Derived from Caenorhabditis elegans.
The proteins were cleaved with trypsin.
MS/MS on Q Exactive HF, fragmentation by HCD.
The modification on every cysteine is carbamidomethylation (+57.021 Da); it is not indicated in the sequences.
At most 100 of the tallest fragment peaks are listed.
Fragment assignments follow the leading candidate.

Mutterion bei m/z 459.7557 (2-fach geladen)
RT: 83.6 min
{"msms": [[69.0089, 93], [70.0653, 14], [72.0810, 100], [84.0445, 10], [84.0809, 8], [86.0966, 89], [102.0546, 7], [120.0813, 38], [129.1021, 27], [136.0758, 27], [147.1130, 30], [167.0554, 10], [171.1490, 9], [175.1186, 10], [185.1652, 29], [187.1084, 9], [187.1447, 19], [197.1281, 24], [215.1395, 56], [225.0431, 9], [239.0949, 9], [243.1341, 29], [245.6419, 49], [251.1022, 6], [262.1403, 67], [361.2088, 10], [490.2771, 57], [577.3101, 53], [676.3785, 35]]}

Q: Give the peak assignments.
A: immonium P at 70.0653 | immonium V at 72.0810 | immonium E-H2O at 84.0445 | immonium L/I at 86.0966 | a1 at 102.0546 | immonium F at 120.0813 | y1 at 175.1186 | int VS at 187.1084 | a2 at 215.1395 | b2 at 243.1341 | y4^2 at 245.6419 | y4 at 490.2771 | y5 at 577.3101 | y6 at 676.3785

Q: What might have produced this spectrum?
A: ELVSPAFR
Assignment confidence: 95%

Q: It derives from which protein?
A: Proteasome activator complex subunit 4 (C14C10.5, Q17971), residues 458 to 465.

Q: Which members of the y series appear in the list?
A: y1, y4, y5 and y6.

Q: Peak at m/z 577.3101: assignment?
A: m/z 577.3101 corresponds to y5, i.e. the last 5 residues (SPAFR), charge 1+.

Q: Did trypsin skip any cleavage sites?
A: No.